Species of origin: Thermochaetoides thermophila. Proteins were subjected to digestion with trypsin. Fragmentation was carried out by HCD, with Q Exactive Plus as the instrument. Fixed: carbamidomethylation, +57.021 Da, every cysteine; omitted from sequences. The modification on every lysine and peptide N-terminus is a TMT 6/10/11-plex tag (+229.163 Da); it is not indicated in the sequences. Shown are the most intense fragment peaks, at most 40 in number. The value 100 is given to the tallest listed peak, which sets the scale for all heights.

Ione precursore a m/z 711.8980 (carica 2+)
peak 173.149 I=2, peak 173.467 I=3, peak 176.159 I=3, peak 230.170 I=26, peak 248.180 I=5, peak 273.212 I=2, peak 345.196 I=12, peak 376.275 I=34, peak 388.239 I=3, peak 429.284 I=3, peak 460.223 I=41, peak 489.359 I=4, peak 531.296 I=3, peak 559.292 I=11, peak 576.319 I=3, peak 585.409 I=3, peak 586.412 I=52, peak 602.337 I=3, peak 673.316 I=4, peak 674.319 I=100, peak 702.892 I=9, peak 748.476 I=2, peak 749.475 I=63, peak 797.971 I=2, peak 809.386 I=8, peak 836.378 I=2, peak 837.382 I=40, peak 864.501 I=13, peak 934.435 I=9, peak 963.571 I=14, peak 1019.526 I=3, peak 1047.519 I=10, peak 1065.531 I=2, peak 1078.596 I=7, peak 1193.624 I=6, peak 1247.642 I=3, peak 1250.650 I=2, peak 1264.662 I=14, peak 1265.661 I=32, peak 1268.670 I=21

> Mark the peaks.
| m/z | ion |
|---|---|
| 376.275 | y(1) |
| 489.359 | y(2) |
| 586.412 | y(3) |
| 749.475 | y(4) |
| 864.501 | y(5) |
| 963.571 | y(6) |
| 1078.596 | y(7) |
| 345.196 | b(1) |
| 460.223 | b(2) |
| 559.292 | b(3) |
| 674.319 | b(4) |
| 837.382 | b(5) |
| 934.435 | b(6) |
| 1047.519 | b(7) |
| 531.296 | a(3) |
| 809.386 | a(5) |
| 1019.526 | a(7) |
| 702.892 | precursor-18(2+) |
| 230.170 | cleaved tag |

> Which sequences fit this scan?
DDVDYPIK, probability 99%

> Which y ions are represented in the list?
y1, y2, y3, y4, y5, y6 and y7.

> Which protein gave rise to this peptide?
Pyruvate kinase (CTHT_0017880, G0S2N6, Chaetomium thermophilum), residues 110 to 117.

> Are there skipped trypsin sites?
The peptide contains none.